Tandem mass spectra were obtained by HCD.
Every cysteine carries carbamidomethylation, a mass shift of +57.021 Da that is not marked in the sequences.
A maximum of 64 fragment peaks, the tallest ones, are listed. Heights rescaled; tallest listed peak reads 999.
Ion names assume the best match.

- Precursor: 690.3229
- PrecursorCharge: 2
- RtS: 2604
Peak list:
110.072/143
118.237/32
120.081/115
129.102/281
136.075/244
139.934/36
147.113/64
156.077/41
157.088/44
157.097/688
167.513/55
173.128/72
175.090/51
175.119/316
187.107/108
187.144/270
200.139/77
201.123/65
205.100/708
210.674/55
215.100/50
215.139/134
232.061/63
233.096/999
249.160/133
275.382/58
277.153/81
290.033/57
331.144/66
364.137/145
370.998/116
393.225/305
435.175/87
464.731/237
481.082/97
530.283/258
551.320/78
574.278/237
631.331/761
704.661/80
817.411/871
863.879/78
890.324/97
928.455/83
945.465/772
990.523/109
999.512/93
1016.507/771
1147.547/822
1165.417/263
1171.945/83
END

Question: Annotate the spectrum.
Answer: 175.12 [y_1 +R] | 393.23 [y_3 +FA] | 530.28 [y_4 +H] | 631.33 [y_5 +T] | 817.41 [y_6 +W] | 945.47 [y_7 +Q] | 1016.51 [y_8 +A] | 1147.55 [y_9 +M] | 574.28 [y_9(2+)] | 233.10 [b_2 +TM] | 364.14 [b_3 +M] | 435.18 [b_4 +A] | 205.10 [a_2] | 331.14 [internal MAQ] | 110.07 [Imm-H] | 120.08 [Imm-F]

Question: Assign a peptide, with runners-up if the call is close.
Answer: TMMAQWTHFAR
Estimated confidence: near certain, 99%
Competing matches: none

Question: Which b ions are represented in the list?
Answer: b2, b3 and b4.

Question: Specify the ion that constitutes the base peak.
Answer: m/z 233.096 is assigned as b_2, that is, the first 2 residues (TM), charge 1+.